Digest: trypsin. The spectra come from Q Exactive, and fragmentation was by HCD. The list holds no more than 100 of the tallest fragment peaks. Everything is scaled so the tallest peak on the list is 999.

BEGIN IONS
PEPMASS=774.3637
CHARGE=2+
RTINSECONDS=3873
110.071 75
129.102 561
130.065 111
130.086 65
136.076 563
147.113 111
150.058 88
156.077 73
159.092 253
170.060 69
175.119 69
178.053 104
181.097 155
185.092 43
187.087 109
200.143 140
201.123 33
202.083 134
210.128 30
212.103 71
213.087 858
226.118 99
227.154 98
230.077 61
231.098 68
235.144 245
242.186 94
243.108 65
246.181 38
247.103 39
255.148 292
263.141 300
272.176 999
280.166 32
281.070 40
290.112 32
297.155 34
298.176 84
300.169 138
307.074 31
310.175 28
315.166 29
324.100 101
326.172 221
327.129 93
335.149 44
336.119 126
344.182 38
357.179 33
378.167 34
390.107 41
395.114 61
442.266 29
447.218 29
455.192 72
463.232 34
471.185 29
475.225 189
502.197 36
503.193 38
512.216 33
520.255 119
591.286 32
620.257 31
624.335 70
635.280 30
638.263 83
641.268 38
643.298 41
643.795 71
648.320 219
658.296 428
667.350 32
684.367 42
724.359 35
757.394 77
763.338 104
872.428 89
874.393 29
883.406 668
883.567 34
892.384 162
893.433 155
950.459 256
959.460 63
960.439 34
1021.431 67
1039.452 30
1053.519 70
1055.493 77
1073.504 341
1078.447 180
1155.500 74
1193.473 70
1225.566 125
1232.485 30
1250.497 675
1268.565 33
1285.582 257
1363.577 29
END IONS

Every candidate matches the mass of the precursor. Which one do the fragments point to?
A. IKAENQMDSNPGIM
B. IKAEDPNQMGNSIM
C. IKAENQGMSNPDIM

C. Matched b and y ions per candidate: 7 for A, 6 for B and 12 for C.

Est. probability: 99%
Fragment matches: y1 (150.058); b2 (242.186); y2 (263.141); y3 (378.167); b4 (442.266); y4 (475.225); b12++ (643.298); b6 (684.367); b7-NH3 (724.359); b8 (872.428); b9 (959.460); b10-H2O (1055.493); b10 (1073.504); b12-NH3 (1268.565); b12 (1285.582)